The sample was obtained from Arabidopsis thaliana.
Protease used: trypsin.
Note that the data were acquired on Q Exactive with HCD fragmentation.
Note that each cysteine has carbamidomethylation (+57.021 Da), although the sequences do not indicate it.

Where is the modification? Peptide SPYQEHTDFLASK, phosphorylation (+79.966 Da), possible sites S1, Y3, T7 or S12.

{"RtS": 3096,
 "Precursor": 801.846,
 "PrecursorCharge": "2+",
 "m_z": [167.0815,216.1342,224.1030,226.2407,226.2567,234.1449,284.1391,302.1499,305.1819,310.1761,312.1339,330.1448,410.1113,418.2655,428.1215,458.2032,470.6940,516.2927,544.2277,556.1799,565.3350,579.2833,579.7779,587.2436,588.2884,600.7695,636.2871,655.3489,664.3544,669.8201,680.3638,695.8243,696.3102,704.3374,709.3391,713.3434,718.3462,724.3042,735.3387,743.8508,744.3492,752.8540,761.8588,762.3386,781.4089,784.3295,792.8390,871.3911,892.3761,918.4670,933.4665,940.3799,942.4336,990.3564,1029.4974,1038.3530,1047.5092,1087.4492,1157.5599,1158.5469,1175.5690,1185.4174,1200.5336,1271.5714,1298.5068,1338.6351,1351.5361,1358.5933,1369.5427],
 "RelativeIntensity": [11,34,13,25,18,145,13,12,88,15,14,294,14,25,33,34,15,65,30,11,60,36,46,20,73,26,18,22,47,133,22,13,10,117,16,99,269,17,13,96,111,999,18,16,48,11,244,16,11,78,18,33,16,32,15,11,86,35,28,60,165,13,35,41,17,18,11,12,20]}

It is on S1, making the peptide S(+79.97)PYQEHTDFLASK. Ion evidence (y11++ at 669.8201, y12++ at 718.3462 and y11 at 1338.6351) fits S1, not Y3. The assignment to S1 agrees with y11++ at 669.8201, y12++ at 718.3462 and y10 at 1175.5690, while the assignment to T7 does not. The evidence from y2 at 234.1449, y12++ at 718.3462 and y10 at 1175.5690 fits S1 and not S12.

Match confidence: secure
Peak identities: 234.1449 = y2 +SK, 305.1819 = y3 +A, 418.2655 = y4 +L, 565.3350 = y5 +F, 680.3638 = y6 +D, 781.4089 = y7 +T, 918.4670 = y8 +H, 1047.5092 = y9 +E, 1175.5690 = y10 +Q, 588.2884 = y10++, 1338.6351 = y11 +Y, 669.8201 = y11++, 718.3462 = y12++ +P, 428.1215 = b3 +S(+79.97)PY, 556.1799 = b4 +Q, 1038.3530 = b8, 1185.4174 = b9 +F, 1298.5068 = b10 +L, 1369.5427 = b11 +A, 216.1342 = y2-H2O, 1029.4974 = y9-H2O, 1157.5599 = y10-H2O, 1158.5469 = y10-NH3, 579.2833 = y10-H2O++, 579.7779 = y10-NH3++, 709.3391 = y12-H2O++, 167.0815 = b2-H3PO4, 330.1448 = b3-H3PO4, 410.1113 = b3-H2O, 458.2032 = b4-H3PO4, 587.2436 = b5-H3PO4, 724.3042 = b6-H3PO4, 940.3799 = b8-H3PO4, 470.6940 = b8-H3PO4++, 1087.4492 = b9-H3PO4, 544.2277 = b9-H3PO4++, 1200.5336 = b10-H3PO4, 600.7695 = b10-H3PO4++, 1271.5714 = b11-H3PO4, 1351.5361 = b11-H2O, 636.2871 = b11-H3PO4++, 1358.5933 = b12-H3PO4, 752.8540 = prec-H3PO4++, 792.8390 = prec-H2O++